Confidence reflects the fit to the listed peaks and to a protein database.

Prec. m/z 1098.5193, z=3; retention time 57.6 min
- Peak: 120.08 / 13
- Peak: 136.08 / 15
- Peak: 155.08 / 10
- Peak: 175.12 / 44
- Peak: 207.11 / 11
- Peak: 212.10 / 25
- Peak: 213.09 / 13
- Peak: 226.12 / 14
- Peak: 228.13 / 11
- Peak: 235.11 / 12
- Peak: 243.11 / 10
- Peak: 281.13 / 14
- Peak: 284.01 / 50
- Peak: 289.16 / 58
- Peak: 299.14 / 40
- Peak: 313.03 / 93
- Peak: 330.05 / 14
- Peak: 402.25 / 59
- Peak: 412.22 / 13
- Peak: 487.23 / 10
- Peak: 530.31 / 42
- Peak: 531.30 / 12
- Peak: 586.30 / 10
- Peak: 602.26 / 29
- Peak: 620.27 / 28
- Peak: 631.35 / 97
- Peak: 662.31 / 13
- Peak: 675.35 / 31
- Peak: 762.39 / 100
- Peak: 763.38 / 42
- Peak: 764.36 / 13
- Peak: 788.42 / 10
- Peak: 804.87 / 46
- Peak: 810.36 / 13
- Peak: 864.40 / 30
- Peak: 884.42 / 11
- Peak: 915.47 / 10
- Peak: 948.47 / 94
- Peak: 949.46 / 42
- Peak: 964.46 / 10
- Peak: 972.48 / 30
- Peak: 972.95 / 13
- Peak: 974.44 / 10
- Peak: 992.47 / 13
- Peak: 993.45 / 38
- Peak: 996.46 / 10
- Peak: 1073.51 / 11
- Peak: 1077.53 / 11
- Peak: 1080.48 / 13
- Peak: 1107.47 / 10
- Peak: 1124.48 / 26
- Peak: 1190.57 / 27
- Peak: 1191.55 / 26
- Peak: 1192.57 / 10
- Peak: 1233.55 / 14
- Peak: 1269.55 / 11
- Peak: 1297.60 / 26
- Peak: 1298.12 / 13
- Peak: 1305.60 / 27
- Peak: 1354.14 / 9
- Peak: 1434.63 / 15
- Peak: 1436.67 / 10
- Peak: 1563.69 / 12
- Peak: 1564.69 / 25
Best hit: SFSPNSPQFNVSGPGLLEEDNQWMTQINR via the M+1 peak
Confidence: high, 85%
Competing matches: none of these [very low, 15%]
Elemental formula: C143H214N40O48S; Calculated mass: 3291.5255 Da; Share of listed intensity explained: 54%; Cleavages seen: 14 of 28
Matched peaks:
120.08 → imm(F)
155.08 → internal GP
175.12 → y(1)
207.11 → a(2)
212.10 → internal PN
226.12 → internal PQ
228.13 → internal IN
235.11 → b(2)
243.11 → internal NQ
281.13 → internal SPN-18
289.16 → y(2)
299.14 → internal SPN
402.25 → y(3)
487.23 → internal PQFN
530.31 → y(4)
586.30 → internal PQFNV
602.26 → b(6)-18
620.27 → b(6)
631.35 → y(5)
762.39 → y(6)
948.47 → y(7)
972.48 → y(16)^2
974.44 → b(9)-18
1190.57 → y(9)
1305.60 → y(10)
1434.63 → y(11)
1563.69 → y(12)
1564.69 → y(12) isotope

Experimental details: Sample organism: Homo sapiens. MS2 fragmentation method: HCD.